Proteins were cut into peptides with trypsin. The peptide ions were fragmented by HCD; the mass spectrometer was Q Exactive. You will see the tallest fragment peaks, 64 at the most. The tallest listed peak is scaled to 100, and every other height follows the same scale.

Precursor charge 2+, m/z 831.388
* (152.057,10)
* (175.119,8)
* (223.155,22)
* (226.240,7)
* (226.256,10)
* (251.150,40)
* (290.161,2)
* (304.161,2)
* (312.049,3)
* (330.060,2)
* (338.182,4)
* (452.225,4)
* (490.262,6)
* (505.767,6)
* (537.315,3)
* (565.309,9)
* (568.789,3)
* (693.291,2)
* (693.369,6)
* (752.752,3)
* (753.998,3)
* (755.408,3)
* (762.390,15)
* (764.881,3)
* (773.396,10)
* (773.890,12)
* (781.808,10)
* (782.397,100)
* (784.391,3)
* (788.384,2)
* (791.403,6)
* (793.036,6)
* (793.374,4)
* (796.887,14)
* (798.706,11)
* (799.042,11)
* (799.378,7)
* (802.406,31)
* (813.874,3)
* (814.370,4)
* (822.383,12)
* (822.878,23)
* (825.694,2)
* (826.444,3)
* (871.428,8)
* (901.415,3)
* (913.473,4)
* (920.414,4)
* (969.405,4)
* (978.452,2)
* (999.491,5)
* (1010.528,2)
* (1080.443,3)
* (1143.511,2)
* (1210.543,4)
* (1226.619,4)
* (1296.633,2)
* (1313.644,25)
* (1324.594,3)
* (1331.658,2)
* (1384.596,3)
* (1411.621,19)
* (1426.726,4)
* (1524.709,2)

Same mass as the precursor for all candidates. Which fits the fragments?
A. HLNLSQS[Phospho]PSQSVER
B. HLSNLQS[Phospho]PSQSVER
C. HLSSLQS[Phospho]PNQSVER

The answer is B. Looking at matched b and y ions, we get 10 for A, 14 for B and 8 for C.

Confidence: firm, 99%
What each peak is: 175.119 [y1], 223.155 [a2], 251.150 [b2], 304.161 [y2], 338.182 [b3], 452.225 [b4], 490.262 [y4], 537.315 [a5], 565.309 [b5], 693.369 [b6], 762.390 [b7-H3PO4], 782.397 [p-H3PO4²⁺], 784.391 [y7-H2O], 802.406 [y7], 822.383 [p-H2O²⁺], 822.878 [p-NH3²⁺], 871.428 [y8-H3PO4], 969.405 [y8], 999.491 [y9-H3PO4], 1080.443 [y9-NH3], 1210.543 [y10], 1226.619 [y11-H3PO4], 1313.644 [y12-H3PO4], 1324.594 [y11], 1411.621 [y12], 1426.726 [y13-H3PO4], 1524.709 [y13]